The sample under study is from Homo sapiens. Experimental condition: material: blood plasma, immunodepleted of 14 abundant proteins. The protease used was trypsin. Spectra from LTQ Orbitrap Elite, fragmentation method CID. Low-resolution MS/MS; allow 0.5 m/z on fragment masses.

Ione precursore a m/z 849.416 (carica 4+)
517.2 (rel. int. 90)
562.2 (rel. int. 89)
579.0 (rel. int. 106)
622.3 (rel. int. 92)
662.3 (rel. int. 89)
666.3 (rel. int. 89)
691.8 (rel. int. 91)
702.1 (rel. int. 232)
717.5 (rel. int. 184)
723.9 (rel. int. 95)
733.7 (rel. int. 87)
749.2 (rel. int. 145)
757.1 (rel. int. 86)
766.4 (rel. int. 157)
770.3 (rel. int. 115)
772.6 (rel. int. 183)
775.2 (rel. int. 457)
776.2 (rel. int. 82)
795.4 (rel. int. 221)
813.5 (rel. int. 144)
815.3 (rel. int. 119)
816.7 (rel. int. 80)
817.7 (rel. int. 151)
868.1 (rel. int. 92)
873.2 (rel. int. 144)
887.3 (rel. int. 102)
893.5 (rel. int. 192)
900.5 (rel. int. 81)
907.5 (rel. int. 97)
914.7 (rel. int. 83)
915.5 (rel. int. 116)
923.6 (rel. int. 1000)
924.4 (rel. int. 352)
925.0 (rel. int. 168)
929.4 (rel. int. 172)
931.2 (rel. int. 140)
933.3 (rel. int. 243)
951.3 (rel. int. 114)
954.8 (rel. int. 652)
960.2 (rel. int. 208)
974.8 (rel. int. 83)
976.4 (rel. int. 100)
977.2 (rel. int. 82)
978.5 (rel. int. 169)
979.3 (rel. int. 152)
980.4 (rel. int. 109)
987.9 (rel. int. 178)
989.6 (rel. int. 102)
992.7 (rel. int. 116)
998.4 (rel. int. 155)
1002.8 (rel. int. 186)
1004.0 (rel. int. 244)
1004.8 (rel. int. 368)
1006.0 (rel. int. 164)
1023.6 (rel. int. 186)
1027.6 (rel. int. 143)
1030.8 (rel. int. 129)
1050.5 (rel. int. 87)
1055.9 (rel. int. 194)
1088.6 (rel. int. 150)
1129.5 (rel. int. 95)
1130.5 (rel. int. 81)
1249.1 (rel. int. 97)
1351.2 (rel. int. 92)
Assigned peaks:
517.2,y6
717.5,y8
775.2,b13(2+)
816.7,y9
817.7,y17(2+)
923.6,y19(2+)
Sequence: IAYKNWETEITAQPDGGKTENC[Carbamidomethyl]AVLSGAANGK at M+1
Confidence in the match: 50%
Other contenders: IAYKNWETEITAQPDGGKTEN[Deamidated]C[Carbamidomethyl]AVLSGAANGK (confidence 20%); IAYKNWETEITAQ[Deamidated]PDGGKTENC[Carbamidomethyl]AVLSGAANGK (confidence 20%); another sequence or form (confidence 10%)
Protein: Tetranectin (CLEC3B, P05452); Precursor neutral mass: 3393.635 Da (M+1 peak)